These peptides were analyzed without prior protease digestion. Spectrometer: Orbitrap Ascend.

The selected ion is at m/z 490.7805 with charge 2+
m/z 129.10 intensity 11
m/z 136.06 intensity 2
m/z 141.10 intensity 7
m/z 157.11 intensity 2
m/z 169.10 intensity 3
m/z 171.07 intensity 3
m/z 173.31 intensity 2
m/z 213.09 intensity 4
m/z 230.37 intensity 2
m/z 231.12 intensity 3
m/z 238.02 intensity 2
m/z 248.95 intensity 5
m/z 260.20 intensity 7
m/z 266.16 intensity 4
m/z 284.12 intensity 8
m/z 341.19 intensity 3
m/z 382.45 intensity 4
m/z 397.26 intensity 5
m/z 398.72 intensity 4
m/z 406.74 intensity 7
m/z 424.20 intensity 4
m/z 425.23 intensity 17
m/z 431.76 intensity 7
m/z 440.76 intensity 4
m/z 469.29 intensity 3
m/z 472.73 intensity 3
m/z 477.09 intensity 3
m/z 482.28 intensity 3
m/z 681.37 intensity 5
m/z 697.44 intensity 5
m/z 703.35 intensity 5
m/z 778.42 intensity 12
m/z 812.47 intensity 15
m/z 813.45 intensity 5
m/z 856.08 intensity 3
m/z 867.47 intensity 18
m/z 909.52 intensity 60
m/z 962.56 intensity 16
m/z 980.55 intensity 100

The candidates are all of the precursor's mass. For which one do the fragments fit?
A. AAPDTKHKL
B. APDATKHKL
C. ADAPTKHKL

Option B, APDATKHKL. Matching b and y ions: 4 for A, 9 for B and 4 for C.

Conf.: 99%
Fragment matches:
141.10,a2
169.10,b2
260.20,y2
284.12,b3
397.26,y3
406.74,y7^2
425.23,b8^2
697.44,y6
703.35,b7-H2O
812.47,y7
909.52,y8
980.55,prec